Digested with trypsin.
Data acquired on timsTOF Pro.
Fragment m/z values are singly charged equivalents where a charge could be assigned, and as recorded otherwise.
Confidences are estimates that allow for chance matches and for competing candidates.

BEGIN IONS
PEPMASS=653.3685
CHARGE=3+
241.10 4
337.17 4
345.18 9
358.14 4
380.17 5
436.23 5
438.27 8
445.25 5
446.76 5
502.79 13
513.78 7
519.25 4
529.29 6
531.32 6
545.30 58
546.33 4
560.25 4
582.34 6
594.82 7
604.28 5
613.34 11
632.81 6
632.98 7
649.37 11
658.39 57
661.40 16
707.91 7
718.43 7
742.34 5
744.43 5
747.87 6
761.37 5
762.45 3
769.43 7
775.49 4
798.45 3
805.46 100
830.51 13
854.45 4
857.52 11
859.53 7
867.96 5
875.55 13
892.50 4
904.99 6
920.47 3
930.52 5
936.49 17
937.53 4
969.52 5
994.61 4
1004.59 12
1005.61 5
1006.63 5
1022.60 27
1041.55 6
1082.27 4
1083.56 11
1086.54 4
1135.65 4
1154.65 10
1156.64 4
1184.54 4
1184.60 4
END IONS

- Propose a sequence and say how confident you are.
  LIPHTVLTFMFLEQLR
Confidence: 99%

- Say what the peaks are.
  m/z 545.30: y4
m/z 658.39: y5
m/z 805.46: y6
m/z 936.49: y7
m/z 1083.56: y8
m/z 1184.60: y9
m/z 649.37: y10^2+
m/z 661.40: b6
m/z 875.55: b8
m/z 438.27: b8^2+
m/z 1022.60: b9
m/z 892.50: b15^2+
m/z 857.52: b8-18
m/z 1004.59: b9-18
m/z 502.79: b9-18^2+
m/z 1135.65: b10-18
m/z 994.61: a9